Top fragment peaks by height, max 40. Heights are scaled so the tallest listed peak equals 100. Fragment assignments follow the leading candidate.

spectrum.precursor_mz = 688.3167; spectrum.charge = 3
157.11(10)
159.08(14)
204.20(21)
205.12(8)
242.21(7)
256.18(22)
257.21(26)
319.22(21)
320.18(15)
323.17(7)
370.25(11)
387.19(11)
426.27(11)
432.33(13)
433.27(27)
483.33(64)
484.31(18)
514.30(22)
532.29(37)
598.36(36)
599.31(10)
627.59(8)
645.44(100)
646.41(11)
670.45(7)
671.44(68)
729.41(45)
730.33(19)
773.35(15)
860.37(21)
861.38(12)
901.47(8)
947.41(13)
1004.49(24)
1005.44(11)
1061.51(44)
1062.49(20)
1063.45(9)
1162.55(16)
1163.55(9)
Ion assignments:
b6	645.44
y5	483.33
y7	729.41
y11	1061.51
b5	532.29
y6	598.36
b4	433.27
y10	1004.49
b5-H2O	514.30
y8	860.37
y11 isotope	1062.49
y7 isotope	730.33
y5 isotope	484.31
y12	1162.55
b7	773.35
y9	947.41
y8 isotope	861.38
y4	426.27
b6 isotope	646.41
y10 isotope	1005.44
y6 isotope	599.31
y1-H2O	157.11
y12 isotope	1163.55
b8	901.47
b6++	323.17
y5++	242.21
Potential peptides: {"TPM(ox)SVLQQTGGSMMDGPGPR": "99%"}
Modified residues: oxidation on M3; Theoretical neutral mass: 2061.9282 Da; Precursor error: +0.0 ppm; Bond coverage: 13 of 19; From protein: Serine/arginine repetitive matrix protein 2 (Srrm2, Q8BTI8); Organism: Mus musculus; Precursor neutral mass: 2061.928 Da

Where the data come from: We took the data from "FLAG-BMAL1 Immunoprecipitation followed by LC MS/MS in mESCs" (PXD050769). Organism(s): Mus musculus. Sample details: strain: embryonic stem cells; material: nuclear extract; genotype: FLAG-BMAL1 expressing; treatment: anti-FLAG immunoprecipitation; extract: anti-FLAG pull-down, on-bead tryptic digest. The protease used was trypsin. Measured on LTQ Orbitrap (HCD). Fragment m/z values are accurate only to about 0.5.